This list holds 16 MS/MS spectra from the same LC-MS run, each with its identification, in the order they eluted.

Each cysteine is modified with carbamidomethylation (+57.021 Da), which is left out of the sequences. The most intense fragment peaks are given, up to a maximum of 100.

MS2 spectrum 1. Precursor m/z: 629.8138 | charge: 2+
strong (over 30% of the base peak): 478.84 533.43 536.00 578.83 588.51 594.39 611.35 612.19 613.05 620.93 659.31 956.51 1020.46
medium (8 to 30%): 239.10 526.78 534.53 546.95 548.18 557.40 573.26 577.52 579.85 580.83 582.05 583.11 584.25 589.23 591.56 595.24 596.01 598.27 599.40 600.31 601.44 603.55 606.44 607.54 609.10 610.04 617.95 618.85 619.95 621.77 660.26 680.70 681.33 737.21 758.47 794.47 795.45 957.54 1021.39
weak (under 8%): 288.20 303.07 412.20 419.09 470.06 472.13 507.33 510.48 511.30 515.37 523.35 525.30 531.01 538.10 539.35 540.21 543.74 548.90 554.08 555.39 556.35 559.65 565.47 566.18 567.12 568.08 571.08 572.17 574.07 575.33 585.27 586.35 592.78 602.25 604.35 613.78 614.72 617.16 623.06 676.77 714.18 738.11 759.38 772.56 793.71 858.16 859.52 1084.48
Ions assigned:
288.20 → y2
303.07 → b3
478.84 → y9++
536.00 → y10++
584.25 → y5-H2O
600.31 → b6
601.44 → b6 M+1
620.93 → p-H2O++
659.31 → y6
660.26 → y6 M+1
758.47 → y7
759.38 → y7 M+1
859.52 → y8
956.51 → y9
957.54 → y9 M+1
1084.48 → b11
Matches:
* GMNPTVGDQAIR: firm
Formula: C51H87N17O18S
Precursor error: -0.4 ppm
Bonds covered: 7 of 11
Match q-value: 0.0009
Measured neutral mass: 1257.613 Da

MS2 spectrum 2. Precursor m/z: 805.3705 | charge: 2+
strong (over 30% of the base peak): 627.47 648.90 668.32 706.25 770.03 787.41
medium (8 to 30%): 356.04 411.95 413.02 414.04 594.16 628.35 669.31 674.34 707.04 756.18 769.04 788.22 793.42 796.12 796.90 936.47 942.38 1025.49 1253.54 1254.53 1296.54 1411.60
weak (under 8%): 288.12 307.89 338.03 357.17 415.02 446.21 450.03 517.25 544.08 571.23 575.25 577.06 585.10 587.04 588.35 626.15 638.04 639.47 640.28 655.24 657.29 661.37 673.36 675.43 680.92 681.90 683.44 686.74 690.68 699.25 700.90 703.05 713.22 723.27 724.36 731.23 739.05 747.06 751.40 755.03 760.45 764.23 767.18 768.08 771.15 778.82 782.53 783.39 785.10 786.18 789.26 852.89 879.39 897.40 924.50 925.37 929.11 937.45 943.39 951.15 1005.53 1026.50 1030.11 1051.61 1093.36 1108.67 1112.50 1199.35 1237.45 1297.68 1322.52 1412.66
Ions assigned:
517.25 → y4
588.35 → y5
648.90 → y11++
706.25 → y12++
751.40 → y6
756.18 → y13++
796.12 → p-H2O++
1025.49 → y8
1026.50 → y8 M+1
1093.36 → b10
1112.50 → y9
1253.54 → b11
1254.53 → b11 M+1
1296.54 → y11
1297.68 → y11 M+1
1411.60 → y12
1412.66 → y12 M+1
Matches:
* VVDPSSCNYACPIK: firm
Formula: C68H108N18O23S2
Precursor error: -0.7 ppm
Bonds covered: 9 of 13
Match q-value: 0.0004
Measured neutral mass: 1608.726 Da

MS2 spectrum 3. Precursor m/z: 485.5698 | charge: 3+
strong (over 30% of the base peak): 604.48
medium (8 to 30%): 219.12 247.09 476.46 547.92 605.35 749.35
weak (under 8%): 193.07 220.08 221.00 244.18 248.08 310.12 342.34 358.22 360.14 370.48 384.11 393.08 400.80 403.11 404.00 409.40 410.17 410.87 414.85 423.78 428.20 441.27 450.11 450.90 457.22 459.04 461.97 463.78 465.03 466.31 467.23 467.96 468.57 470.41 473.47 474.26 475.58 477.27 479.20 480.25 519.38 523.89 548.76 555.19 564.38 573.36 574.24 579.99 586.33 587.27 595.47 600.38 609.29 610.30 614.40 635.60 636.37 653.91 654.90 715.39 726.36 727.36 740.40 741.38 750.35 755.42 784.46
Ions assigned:
358.22 → b7++
423.78 → b8++
428.20 → y7++
467.23 → b5-H2O
573.36 → b11++
600.38 → b6
609.29 → y5
610.30 → y5 M+1
654.90 → b12++
715.39 → b7
Matches:
* RGISADDMEAVYK: good
Formula: C61H99N17O22S
Precursor error: +0.3 ppm
Bonds covered: 5 of 12
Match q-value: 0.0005
Measured neutral mass: 1453.688 Da

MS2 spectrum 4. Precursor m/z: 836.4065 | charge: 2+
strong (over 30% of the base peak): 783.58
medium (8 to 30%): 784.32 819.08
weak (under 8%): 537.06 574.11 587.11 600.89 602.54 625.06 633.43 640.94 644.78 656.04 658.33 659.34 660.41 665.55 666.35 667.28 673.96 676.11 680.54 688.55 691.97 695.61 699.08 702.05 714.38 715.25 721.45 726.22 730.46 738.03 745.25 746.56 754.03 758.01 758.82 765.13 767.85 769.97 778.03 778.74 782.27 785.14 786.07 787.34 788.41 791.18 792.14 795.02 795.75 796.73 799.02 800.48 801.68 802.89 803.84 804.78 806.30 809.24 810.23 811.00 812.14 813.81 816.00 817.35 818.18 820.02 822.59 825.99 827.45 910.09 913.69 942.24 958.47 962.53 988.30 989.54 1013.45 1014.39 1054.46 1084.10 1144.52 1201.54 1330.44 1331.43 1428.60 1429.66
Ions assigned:
659.34 → y7
660.41 → y7 M+1
714.38 → b7
715.25 → y15++
730.46 → y8
827.45 → p-H2O++
958.47 → y10
1013.45 → b10
1014.39 → b10 M+1
1201.54 → y13
1428.60 → b15
Matches:
* IEVEGGEDLAGGATEPK: good
Formula: C70H114N18O29
Precursor error: -0.9 ppm
Bonds covered: 6 of 16
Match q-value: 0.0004
Measured neutral mass: 1670.798 Da

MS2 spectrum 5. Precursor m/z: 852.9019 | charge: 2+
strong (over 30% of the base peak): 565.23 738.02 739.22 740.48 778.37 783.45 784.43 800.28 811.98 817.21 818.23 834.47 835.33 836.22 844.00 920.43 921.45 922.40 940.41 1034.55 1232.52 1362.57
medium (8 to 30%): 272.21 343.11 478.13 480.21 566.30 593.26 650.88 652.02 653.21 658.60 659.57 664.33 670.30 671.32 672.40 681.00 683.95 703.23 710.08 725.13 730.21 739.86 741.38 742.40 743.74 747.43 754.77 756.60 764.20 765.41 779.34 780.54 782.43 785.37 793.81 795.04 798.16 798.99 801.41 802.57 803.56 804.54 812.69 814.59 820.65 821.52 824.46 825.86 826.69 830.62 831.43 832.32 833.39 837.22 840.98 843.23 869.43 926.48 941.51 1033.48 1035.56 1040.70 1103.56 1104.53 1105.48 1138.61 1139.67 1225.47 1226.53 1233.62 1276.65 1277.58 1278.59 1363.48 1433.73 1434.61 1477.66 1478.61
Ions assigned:
272.21 → y2
343.11 → y3
480.21 → y4
593.26 → y5
681.00 → y11++
738.02 → y13++
740.48 → y6
741.38 → y6 M+1
844.00 → p-H2O++
869.43 → y7
940.41 → y8
941.51 → y8 M+1
1103.56 → y9
1104.53 → y9 M+1
1225.47 → b11
1232.52 → y10
1233.62 → y10 M+1
1362.57 → b12
1363.48 → b12 M+1
1433.73 → b13
1434.61 → b13 M+1
Matches:
* TEGGQEYAEFLHAPR: firm
Formula: C75H109N21O25
Precursor error: -0.6 ppm
Bonds covered: 11 of 14
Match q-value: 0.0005
Measured neutral mass: 1703.789 Da

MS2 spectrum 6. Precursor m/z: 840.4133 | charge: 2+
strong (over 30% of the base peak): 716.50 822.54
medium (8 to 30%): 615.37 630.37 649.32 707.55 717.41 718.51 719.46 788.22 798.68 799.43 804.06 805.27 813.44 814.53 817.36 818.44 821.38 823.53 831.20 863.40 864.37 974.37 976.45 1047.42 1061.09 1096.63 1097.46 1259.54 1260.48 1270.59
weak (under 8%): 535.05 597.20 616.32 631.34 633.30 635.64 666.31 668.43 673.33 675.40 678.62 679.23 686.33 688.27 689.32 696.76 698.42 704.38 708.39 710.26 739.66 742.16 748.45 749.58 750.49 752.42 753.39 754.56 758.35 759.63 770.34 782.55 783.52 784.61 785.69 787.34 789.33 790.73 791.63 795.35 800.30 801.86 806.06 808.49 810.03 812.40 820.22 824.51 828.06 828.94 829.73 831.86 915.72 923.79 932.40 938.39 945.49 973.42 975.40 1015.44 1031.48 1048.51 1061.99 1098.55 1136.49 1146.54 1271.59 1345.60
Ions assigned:
615.37 → b6-H2O
633.30 → b6
649.32 → y6
686.33 → b7-H2O
704.38 → b7
716.50 → y14++
748.45 → y7
799.43 → b8-H2O
800.30 → b8-H2O M+1
817.36 → b8
863.40 → y8
864.37 → y8 M+1
932.40 → b9
976.45 → y9
1031.48 → b10
1047.42 → y10
1048.51 → y10 M+1
1146.54 → y11
Matches:
* FTPSTVAIDVNSGESR: firm
Formula: C71H114N20O27
Precursor error: -2.5 ppm
Bonds covered: 7 of 15
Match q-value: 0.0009
Measured neutral mass: 1678.812 Da

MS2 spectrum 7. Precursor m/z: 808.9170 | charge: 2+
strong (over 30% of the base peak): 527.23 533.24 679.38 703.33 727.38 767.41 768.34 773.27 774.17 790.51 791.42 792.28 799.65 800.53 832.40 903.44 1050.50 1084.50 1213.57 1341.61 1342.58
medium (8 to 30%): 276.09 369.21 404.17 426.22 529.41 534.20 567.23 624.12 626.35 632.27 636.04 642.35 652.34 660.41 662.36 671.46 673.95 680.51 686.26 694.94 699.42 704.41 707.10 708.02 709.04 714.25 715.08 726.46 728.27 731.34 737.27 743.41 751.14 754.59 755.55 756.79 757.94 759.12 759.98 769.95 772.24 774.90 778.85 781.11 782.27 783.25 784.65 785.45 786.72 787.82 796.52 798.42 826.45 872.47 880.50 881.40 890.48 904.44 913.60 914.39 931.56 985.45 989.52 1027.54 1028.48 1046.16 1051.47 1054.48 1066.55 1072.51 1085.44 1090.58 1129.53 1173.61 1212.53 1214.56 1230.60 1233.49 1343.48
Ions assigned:
369.21 → y3 or b3-H2O
426.22 → y4
527.23 → y5
626.35 → y6
686.26 → b6-H2O
709.04 → y13++
727.38 → y7
728.27 → y7 M+1
773.27 → b7-H2O
791.42 → b7
792.28 → b7 M+1
799.65 → p-H2O++
826.45 → y8
872.47 → b8-H2O
890.48 → b8
913.60 → y9
1072.51 → b10-H2O
1090.58 → b10
1129.53 → y11
1173.61 → b11-H2O
1230.60 → y12 or b12-H2O
Matches:
* VTWTDTSVTVTGPPR: firm
Formula: C71H113N19O24
Precursor error: -0.7 ppm
Bonds covered: 8 of 14
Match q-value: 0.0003
Measured neutral mass: 1615.819 Da

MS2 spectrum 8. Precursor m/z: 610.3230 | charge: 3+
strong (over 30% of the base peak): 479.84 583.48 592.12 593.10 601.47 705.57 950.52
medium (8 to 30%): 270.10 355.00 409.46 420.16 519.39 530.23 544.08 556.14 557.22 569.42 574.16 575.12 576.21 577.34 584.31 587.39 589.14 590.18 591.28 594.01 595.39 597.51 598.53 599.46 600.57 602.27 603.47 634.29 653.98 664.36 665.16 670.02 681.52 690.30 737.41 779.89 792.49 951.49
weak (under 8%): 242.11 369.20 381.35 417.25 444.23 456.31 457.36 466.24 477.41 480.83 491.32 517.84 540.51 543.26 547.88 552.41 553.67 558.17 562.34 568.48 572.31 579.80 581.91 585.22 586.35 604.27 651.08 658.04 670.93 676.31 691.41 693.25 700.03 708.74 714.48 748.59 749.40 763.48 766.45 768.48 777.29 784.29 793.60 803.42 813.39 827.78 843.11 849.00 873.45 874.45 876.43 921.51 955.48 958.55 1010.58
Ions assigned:
420.16 → y4
491.32 → y5
519.39 → b9++
562.34 → y6
583.48 → y11++
634.29 → b11++
664.36 → b6
670.02 → b12++
705.57 → b13++
792.49 → y8 or b15++
874.45 → b8
955.48 → y9
Matches:
* RPSLPLPIYDDAASSAR: firm
Formula: C80H129N23O26
Precursor error: -0.4 ppm
Bonds covered: 6 of 16
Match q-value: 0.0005
Measured neutral mass: 1827.947 Da

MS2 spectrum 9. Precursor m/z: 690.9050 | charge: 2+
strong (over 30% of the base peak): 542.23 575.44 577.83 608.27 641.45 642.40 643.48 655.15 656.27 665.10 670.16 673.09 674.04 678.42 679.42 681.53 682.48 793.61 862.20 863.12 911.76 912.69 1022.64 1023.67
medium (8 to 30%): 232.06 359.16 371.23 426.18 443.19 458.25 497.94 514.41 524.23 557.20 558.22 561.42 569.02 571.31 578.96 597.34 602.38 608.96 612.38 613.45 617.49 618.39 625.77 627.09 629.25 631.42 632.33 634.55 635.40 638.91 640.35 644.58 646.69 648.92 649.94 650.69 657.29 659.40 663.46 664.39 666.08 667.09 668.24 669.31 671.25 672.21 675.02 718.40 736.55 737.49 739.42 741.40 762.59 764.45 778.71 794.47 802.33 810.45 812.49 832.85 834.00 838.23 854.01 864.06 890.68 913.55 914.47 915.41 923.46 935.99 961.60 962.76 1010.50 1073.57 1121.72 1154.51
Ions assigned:
232.06 → a2
359.16 → b3
371.23 → y3
458.25 → y4
571.31 → y5
640.35 → b6
642.40 → y6
739.42 → b7
741.40 → y7
810.45 → b8
812.49 → y8
923.46 → b9
1010.50 → b10
1022.64 → y10
1023.67 → y10 M+1
1121.72 → y11
Matches:
* CVVPLAVAISPVR: firm
Formula: C62H109N17O16S
Precursor error: -0.3 ppm
Bonds covered: 8 of 12
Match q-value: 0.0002
Measured neutral mass: 1379.795 Da

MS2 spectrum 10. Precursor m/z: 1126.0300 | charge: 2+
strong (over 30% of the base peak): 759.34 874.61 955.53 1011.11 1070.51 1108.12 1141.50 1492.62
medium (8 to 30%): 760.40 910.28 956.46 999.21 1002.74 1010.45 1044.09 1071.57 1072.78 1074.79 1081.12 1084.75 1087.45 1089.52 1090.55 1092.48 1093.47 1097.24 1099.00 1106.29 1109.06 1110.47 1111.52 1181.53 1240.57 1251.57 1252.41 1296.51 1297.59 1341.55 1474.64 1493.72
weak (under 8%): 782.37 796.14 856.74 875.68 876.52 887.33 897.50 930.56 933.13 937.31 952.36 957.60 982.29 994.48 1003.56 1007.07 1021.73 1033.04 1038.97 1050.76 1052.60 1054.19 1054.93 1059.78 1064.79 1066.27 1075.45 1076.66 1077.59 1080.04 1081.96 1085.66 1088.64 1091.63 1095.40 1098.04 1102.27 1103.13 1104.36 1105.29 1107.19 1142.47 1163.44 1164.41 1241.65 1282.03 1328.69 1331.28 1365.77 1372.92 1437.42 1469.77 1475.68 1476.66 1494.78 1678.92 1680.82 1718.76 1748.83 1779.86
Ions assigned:
759.34 → y6
760.40 → y6 M+1
782.37 → b6
910.28 → b7
955.53 → y8
956.46 → y8 M+1
994.48 → b8-NH3
1070.51 → y9
1071.57 → y9 M+1
1092.48 → b9-H2O
1110.47 → b9
1111.52 → b9 M+1
1141.50 → y10
1142.47 → y10 M+1
1163.44 → b10-H2O
1181.53 → b10
1240.57 → y11
1241.65 → y11 M+1
1296.51 → b11
1297.59 → b11 M+1
1341.55 → y12
1469.77 → y13
1474.64 → b13-H2O
1492.62 → b13
1493.72 → b13 M+1
1718.76 → b15
1779.86 → y15
Matches:
* DQDIYFQTVADPVPETEQR: firm
Formula: C98H147N25O36
Precursor error: +0.6 ppm
Bonds covered: 9 of 18
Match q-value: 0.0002
Measured neutral mass: 2250.045 Da

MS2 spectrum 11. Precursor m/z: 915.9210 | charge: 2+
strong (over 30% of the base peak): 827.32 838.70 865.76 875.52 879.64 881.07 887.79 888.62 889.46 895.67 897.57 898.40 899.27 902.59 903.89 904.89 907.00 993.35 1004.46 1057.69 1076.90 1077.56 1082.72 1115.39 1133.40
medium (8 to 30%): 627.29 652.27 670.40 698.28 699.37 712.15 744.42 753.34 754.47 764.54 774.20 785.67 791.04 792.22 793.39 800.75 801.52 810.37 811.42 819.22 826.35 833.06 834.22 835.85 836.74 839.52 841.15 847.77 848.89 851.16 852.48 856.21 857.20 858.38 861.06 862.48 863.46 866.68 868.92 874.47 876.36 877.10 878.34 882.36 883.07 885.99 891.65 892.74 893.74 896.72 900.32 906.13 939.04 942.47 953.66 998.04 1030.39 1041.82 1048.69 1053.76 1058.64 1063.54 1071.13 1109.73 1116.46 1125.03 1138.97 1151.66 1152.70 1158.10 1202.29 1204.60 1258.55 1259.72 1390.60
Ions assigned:
627.29 → b5
698.28 → b6
827.32 → b7
907.00 → p-H2O++
1004.46 → y8
1133.40 → y9
1204.60 → y10
1390.60 → y11
Matches:
* DPEVWAEPEVFMPER: good
Formula: C83H119N19O26S
Precursor error: -1.1 ppm
Bonds covered: 4 of 14
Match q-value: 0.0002
Measured neutral mass: 1829.827 Da

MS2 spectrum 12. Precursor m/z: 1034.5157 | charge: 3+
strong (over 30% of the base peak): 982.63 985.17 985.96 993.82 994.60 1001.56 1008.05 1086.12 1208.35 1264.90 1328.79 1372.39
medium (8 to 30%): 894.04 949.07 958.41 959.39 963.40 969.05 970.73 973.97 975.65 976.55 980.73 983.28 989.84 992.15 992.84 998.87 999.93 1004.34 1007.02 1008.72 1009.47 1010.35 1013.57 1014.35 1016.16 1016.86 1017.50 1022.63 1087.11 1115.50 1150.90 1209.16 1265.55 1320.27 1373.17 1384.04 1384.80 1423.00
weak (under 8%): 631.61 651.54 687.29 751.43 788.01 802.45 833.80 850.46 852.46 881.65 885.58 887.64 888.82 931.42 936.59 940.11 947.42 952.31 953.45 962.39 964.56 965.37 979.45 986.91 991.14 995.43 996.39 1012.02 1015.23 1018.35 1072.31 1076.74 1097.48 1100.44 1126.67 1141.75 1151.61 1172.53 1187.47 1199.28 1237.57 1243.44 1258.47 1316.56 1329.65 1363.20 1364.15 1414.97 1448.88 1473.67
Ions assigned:
687.29 → b7
751.43 → y7
802.45 → b8
894.04 → y18++
931.42 → b9
949.07 → y28+++ or b20-H2O++
958.41 → y19++ or b20++
963.40 → y9
964.56 → y9 M+1
982.63 → y29+++
993.82 → y20++
1001.56 → b21++
1086.12 → y22++
1100.44 → y10
1115.50 → b11
1150.90 → y23++
1187.47 → y11
1208.35 → y24++
1264.90 → y25++
1328.79 → y26++
1372.39 → y27++
1423.00 → y28++
Matches:
* GVTTSQLDELAAETAAALTASHPDYASLAAR: firm
Formula: C132H213N37O49
Precursor error: -1.9 ppm
Bonds covered: 14 of 30
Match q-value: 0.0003
Measured neutral mass: 3100.525 Da

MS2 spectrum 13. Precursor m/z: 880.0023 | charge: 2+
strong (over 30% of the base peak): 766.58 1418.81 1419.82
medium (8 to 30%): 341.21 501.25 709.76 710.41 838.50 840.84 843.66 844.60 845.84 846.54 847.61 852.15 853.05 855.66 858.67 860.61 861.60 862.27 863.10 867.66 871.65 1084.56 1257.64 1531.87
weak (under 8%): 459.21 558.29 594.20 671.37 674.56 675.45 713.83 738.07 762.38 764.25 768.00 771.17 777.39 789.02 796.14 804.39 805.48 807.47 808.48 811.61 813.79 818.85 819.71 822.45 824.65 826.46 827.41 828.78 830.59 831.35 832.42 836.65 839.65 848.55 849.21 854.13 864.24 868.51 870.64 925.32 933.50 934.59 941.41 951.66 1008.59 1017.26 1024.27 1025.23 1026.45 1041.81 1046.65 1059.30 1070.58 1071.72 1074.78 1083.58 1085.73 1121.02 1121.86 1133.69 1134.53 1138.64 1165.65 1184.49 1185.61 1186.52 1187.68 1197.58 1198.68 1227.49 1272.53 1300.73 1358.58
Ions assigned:
341.21 → b3
459.21 → y5
558.29 → y6
671.37 → y7
709.76 → y14++
766.58 → y15++
808.48 → b8-H2O
826.46 → b8
933.50 → y9
941.41 → b9
1046.65 → y10
1070.58 → b10-H2O
1133.69 → y11
1134.53 → y11 M+1
1300.73 → b12
1418.81 → y14
1419.82 → y14 M+1
1531.87 → y15
Matches:
* VQIPTSSLDFLVGALAK: firm
Formula: C81H135N19O24
Precursor error: -1.5 ppm
Bonds covered: 9 of 16
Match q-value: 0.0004
Measured neutral mass: 1757.990 Da

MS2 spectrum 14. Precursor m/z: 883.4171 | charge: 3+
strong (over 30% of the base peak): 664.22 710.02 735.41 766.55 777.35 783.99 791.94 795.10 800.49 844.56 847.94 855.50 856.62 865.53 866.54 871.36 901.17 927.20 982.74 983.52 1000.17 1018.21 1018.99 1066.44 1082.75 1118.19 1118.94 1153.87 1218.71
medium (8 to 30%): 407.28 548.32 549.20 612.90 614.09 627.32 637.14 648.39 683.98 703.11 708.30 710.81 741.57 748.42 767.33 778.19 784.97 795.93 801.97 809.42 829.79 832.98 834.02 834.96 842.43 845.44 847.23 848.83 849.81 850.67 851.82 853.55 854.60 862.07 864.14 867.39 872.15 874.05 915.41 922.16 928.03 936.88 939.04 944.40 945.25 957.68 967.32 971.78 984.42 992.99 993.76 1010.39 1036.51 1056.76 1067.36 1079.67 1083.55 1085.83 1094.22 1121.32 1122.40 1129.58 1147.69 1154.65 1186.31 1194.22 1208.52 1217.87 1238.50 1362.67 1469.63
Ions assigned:
549.20 → y5
664.22 → y6
735.41 → b14++
777.35 → y7
778.19 → y7 M+1
791.94 → b15++
862.07 → b17-H2O++
871.36 → b17++
992.99 → b19++ or y18-H2O++
1066.44 → y10
1067.36 → y10 M+1
1094.22 → b21++
1194.22 → b23++
1217.87 → y23++
1469.63 → b14
Matches:
* TLSAGESAAEYFELLGTMIDSEASR: good
Formula: C113H178N28O43S
Precursor error: -1.1 ppm
Bonds covered: 9 of 24
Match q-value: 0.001
Measured neutral mass: 2647.229 Da

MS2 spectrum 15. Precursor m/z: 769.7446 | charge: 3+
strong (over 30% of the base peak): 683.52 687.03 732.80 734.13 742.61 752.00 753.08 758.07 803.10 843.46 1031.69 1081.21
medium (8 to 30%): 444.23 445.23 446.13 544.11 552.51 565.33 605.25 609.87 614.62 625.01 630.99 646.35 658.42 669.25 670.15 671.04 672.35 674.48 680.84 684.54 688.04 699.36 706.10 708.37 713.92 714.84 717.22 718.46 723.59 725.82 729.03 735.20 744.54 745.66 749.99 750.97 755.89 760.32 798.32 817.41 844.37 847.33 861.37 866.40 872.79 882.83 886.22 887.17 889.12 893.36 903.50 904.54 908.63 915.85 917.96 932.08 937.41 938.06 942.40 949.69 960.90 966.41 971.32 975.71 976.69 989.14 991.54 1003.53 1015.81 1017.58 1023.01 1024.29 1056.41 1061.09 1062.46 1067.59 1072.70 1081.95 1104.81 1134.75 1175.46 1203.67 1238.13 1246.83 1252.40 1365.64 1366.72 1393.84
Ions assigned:
445.23 → y4
544.11 → y5 or b5
683.52 → b12++
732.80 → b13++
843.46 → y8
844.37 → y8 M+1
932.08 → b17++
942.40 → y9
1031.69 → b19++
1081.21 → b20++
1252.40 → b11
1365.64 → b12
1366.72 → b12 M+1
Matches:
* LITTDDNFFANLVVEAVQAVK: good
Formula: C105H167N25O33
Precursor error: -1.7 ppm
Bonds covered: 6 of 20
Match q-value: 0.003
Measured neutral mass: 2306.212 Da

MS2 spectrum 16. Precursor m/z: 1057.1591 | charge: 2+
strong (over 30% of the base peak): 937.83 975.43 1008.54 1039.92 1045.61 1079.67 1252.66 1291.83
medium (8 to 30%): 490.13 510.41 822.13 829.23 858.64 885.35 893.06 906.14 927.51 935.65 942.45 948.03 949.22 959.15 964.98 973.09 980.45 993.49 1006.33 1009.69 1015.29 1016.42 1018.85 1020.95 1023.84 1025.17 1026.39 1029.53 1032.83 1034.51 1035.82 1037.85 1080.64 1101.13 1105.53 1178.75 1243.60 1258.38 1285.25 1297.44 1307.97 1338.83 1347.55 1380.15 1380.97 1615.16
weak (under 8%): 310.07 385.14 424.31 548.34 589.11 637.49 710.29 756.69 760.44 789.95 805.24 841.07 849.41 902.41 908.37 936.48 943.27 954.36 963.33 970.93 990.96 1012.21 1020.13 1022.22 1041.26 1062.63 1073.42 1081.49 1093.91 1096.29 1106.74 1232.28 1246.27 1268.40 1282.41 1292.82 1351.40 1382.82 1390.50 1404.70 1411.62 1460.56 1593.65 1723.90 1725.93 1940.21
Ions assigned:
805.24 → b8-NH3
935.65 → b9
936.48 → b9 M+1
937.83 → y9
964.98 → y19++
1008.54 → y10
1009.69 → y10 M+1
1034.51 → b10
1062.63 → y11-NH3
1079.67 → y11
1080.64 → y11 M+1
1105.53 → b11
1178.75 → y12
1291.83 → y13
1292.82 → y13 M+1
1615.16 → y16
Matches:
* LAGQEPLLLVAAPLLALLAAR: good
Formula: C99H173N25O25
Precursor error: +0.1 ppm
Bonds covered: 7 of 20
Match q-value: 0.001
Measured neutral mass: 2112.304 Da

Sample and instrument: The proteins were cleaved with trypsin. Fragmentation | CID. Low-resolution MS/MS; allow 0.5 m/z on fragment masses.